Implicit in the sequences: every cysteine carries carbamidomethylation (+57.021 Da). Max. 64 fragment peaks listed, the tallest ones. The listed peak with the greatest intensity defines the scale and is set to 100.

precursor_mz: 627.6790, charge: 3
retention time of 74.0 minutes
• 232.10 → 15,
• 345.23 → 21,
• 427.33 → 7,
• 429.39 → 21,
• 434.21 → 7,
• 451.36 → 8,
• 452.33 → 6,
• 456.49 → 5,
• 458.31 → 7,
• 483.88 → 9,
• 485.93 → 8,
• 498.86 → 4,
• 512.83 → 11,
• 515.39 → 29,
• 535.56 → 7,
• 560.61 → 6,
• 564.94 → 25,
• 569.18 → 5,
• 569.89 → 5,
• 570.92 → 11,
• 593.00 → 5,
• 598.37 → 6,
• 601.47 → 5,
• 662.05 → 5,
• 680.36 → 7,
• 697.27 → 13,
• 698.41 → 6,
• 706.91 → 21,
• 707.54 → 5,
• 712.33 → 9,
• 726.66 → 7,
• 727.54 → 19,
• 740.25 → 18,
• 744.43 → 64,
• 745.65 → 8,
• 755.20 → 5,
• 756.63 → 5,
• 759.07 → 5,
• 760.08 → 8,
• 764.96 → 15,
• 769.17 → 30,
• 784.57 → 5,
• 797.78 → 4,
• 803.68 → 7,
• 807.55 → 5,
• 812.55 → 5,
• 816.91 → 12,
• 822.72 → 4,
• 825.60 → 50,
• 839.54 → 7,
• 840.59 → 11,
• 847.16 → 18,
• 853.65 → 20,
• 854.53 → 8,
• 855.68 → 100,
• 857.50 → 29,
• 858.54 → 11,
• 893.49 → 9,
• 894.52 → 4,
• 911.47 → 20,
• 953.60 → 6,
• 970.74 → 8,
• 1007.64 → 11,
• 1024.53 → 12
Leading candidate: GNPTVEVDVILDNGLLGR - 99%
Modifications: none
Formula: C81H137N23O28
Error: +7.9 ppm
Matched intensity: 63%
Precursor neutral mass: 1880.015 Da
Peak annotations: {"y2": 232.10, "y3": 345.23, "y8++": 429.39, "y4": 458.31, "y9++": 485.93, "b10++": 512.83, "y5": 515.39, "y10++": 535.56, "y11++": 593.00, "b6": 598.37, "b7-NH3": 680.36, "b7": 697.27, "b7 iso1": 698.41, "y13++": 706.91, "b14++": 712.33, "y7": 744.43, "y14++": 756.63, "b15-H2O++": 760.08, "b15++": 769.17, "b16++": 825.60, "y8-H2O": 839.54, "y16++": 855.68, "y8": 857.50, "y8 iso1": 858.54, "b9-H2O": 893.49, "b9-H2O iso1": 894.52, "b9": 911.47, "b10": 1024.53}

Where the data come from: The sample was obtained from Euglena gracilis. Recorded for this sample: strain: Z1; medium: Hutner's medium; material: flagellar fraction. Proteolytic enzyme: trypsin. Fragmentation: CID; instrument: LTQ Orbitrap Velos. Expect fragment mass errors of up to 0.5 m/z.